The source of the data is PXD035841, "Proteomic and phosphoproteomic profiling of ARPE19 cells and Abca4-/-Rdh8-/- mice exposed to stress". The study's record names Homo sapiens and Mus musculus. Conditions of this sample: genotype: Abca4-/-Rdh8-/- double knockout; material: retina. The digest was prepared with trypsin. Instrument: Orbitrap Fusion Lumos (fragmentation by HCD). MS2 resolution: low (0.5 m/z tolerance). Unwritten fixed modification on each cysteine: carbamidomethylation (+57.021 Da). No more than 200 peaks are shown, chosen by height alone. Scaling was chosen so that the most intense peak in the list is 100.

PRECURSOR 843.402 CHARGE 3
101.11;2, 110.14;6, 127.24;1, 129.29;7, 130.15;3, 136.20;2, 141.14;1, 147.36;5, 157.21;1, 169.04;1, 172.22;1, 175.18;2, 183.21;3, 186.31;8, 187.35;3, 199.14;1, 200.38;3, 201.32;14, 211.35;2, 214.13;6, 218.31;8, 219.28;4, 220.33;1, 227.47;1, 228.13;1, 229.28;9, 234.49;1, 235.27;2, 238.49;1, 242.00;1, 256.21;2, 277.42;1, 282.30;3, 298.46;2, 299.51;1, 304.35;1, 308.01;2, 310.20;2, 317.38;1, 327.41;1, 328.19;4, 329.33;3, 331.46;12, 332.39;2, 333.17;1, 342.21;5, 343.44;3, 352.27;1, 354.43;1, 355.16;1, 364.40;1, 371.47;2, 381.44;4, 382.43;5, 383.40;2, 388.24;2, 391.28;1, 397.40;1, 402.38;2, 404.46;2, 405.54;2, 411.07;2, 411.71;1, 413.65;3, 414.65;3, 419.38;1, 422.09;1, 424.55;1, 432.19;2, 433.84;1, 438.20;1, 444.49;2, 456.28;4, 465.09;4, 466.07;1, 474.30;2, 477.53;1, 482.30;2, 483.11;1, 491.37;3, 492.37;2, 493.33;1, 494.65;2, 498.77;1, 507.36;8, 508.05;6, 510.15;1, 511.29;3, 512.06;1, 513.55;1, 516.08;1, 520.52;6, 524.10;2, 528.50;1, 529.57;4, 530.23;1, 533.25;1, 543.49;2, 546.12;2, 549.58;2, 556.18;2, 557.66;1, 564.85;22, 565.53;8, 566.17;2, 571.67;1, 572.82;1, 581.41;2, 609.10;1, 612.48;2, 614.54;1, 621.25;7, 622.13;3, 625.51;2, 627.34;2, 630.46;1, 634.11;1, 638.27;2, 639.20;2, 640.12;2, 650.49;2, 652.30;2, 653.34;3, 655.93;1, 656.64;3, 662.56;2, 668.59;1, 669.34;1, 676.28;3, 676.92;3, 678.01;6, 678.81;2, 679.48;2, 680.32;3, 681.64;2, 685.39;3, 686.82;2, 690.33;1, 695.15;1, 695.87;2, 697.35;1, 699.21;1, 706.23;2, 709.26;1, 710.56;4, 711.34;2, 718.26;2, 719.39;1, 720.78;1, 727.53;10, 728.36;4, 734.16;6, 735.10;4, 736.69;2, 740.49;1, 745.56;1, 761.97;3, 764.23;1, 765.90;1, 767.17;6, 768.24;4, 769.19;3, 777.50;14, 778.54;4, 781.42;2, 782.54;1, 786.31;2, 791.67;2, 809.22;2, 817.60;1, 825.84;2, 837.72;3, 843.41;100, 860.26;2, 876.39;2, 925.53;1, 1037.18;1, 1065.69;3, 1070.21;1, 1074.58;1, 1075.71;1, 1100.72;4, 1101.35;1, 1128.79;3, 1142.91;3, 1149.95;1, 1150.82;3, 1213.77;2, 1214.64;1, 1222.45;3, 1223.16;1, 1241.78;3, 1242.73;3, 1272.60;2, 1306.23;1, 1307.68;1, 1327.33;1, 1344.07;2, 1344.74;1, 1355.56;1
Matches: {"EVVAGSHELGQDYEHVTMLQER via the M+1 peak": "85%"}
Mods: none
Formula: C107H167N31O38S
Explained intensity: 14%
Bond coverage: 12 of 21
Precursor neutral mass: 2527.184 Da (M+1 peak)
Order not fixed by the main ion series: E1-V2, A4-G5, S6-H7, L9-D12, Y13-E14, M18-L19, Q20-E21
Interpreted peaks:
201.32	a(2)
777.50	y(6)
229.28	b(2)
507.36	y(8)++
110.14	imm. H
778.54	y(6) 13C
456.28	b(5)
328.19	b(3)
1100.72	y(19)++
676.28	y(5)
680.32	b(7)
1222.45	b(12)
310.20	b(3)-H2O
876.39	y(7)
432.19	y(3)
136.20	imm. Y
860.26	y(14)++
175.18	y(1)